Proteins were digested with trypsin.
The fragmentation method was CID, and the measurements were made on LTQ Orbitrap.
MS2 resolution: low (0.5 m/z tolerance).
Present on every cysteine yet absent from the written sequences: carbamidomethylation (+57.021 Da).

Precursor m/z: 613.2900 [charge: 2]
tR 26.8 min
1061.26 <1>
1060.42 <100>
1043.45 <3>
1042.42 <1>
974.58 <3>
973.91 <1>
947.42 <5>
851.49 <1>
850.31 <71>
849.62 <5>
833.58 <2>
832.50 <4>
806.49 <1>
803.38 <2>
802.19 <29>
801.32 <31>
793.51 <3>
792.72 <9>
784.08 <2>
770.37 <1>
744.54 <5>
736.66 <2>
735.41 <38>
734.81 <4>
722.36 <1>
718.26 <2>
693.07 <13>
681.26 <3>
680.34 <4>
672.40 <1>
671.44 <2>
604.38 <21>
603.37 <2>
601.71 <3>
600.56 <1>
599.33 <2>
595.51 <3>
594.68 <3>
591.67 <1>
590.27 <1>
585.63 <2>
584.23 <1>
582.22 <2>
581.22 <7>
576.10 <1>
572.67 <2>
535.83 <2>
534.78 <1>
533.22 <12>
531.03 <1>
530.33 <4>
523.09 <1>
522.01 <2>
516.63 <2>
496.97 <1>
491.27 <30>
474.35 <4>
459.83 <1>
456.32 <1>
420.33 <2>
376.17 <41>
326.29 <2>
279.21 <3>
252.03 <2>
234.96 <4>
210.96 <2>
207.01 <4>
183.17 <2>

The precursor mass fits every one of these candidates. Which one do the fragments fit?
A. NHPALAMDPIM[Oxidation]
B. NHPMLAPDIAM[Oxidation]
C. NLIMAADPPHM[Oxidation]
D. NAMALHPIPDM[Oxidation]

Option A. b and y ions that find a matching peak: 16 for A, 4 for B, 3 for C and 4 for D.

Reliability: 99%
Fragment ions:
- y2, 279.21
- y3, 376.17
- y4, 491.27
- y6, 693.07
- y9, 974.58
- b2, 252.03
- b5, 533.22
- b7, 735.41
- b8, 850.31
- b9, 947.42
- b10, 1060.42
- b2-NH3, 234.96
- b8-H2O, 832.50
- b10-NH3, 1043.45
- b8-H2O M+1, 833.58
- b8 M+1, 851.49
- b10 M+1, 1061.26